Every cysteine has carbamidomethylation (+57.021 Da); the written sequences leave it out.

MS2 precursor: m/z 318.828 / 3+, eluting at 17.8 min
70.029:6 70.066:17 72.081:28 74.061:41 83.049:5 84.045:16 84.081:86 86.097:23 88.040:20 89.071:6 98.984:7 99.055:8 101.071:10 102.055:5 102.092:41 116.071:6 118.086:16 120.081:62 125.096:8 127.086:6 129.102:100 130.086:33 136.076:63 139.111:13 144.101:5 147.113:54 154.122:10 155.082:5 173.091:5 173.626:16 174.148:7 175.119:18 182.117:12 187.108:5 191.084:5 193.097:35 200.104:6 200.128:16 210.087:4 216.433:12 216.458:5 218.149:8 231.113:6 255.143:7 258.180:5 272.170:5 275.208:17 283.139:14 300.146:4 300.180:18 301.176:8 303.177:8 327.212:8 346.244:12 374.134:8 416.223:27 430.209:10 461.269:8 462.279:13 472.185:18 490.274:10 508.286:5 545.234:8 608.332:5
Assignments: 74.061 (y1++), 84.045 (immonium Q-NH3), 84.081 (immonium K-NH3), 88.040 (immonium D), 101.071 (immonium Q), 120.081 (immonium F), 129.102 (y1-H2O), 130.086 (y1-NH3), 147.113 (y1), 155.082 (b2-CH4SO), 173.626 (y3++), 191.084 (a2), 258.180 (y2-NH3), 275.208 (y2), 283.139 (b3-CH4SO), 346.244 (y3), 430.209 (b4-CH4SO), 461.269 (y4), 545.234 (b5-CH4SO), 608.332 (y5)
Proposed peptide: M(+15.99)AQFDAKK
Confidence: 98%
Lower-ranked matches: none found
Chemical formula: C41H67N11O13S
Precursor neutral mass: 953.462 Da

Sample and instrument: Biological source: Homo sapiens. Conditions of this sample: material: activated CD4+ T cells; clinical group: healthy; extract: anti-V5 immunoprecipitation, in-gel tryptic digest. Cleaved with trypsin. Instrument = Q Exactive HF; fragmentation = HCD.